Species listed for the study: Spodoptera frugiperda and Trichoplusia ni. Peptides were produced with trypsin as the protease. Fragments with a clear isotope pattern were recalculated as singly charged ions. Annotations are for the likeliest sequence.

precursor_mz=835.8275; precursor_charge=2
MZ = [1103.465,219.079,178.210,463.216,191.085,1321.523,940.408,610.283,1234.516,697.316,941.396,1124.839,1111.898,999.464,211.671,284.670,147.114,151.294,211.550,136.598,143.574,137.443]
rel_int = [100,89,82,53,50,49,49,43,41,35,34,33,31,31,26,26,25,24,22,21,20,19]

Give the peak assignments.
147.11 = y(1), 463.22 = y(4), 610.28 = y(5), 697.32 = y(6), 940.41 = y(8), 1103.47 = y(9), 1234.52 = y(10), 1321.52 = y(11), 219.08 = b(2), 191.09 = a(2)

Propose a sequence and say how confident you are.
MSMSMYDQSFSDNK
Estimated confidence: 99%
Other candidates: none close

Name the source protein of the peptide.
Disks large homolog 5 (LOC113497825, A0A7E5VZ57, Trichoplusia ni), residues 717 to 730.